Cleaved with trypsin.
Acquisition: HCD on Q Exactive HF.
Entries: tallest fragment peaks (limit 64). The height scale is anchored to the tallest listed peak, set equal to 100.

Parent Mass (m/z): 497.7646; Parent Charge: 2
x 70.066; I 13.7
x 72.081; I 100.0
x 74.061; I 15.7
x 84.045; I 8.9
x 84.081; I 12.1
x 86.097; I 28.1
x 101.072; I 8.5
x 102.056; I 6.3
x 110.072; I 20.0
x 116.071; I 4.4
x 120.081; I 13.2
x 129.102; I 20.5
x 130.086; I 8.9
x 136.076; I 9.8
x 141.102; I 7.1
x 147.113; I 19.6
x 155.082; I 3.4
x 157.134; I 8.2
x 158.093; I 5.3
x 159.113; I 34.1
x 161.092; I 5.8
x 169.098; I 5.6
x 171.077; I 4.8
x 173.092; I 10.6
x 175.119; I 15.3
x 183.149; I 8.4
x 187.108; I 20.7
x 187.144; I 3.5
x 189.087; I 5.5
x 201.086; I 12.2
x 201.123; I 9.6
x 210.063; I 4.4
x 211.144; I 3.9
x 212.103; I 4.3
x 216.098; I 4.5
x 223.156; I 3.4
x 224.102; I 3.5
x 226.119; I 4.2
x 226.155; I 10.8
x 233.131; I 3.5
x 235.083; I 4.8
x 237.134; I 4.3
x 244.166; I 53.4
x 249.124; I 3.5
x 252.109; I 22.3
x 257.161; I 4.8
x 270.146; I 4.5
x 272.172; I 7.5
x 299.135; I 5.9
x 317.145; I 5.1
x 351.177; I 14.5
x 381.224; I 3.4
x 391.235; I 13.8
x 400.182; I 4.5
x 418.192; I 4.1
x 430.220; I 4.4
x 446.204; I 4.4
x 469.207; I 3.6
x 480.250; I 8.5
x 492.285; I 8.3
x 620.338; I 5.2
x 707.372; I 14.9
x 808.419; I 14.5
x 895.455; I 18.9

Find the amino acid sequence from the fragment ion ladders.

With m/z 497.7646 and charge 2+, the precursor has a neutral mass of 993.515 Da.

Stepping through the y ions from the C-terminus, beginning from water plus a proton (19.018):
y1 147.113: +128.095 = K
y2 244.166: +97.053 = P
y3 391.235: +147.069 = F
y4 492.285: +101.050 = T
y5 620.338: +128.053 = Q
y6 707.372: +87.034 = S
y7 808.419: +101.047 = T
y8 895.455: +87.036 = S
MH+ - last y ion: 99.07 = V

This spectrum was matched to VSTSQTFPK, which has a computed mass of 993.513 Da.

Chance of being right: 99%
Peaks accounted for:
m/z 72.08: immonium V
m/z 244.17: y2
m/z 159.11: a2
m/z 187.11: b2
m/z 129.10: y1-H2O
m/z 147.11: y1
m/z 895.46: y8
m/z 74.06: immonium T
m/z 707.37: y6
m/z 808.42: y7
m/z 391.24: y3
m/z 70.07: immonium P
m/z 120.08: immonium F
m/z 84.08: immonium K-NH3
m/z 226.16: y2-H2O
m/z 84.05: immonium Q-NH3
m/z 130.09: y1-NH3
m/z 101.07: immonium Q
m/z 492.29: y4
m/z 299.14: internal TSQ-H2O
m/z 161.09: internal ST-CO
m/z 169.10: b2-H2O
m/z 189.09: internal ST
m/z 620.34: y5
m/z 317.15: internal TSQ
m/z 171.08: internal ST-H2O
m/z 216.10: internal SQ
m/z 270.15: b3-H2O
m/z 418.19: internal TSQT
m/z 249.12: internal TF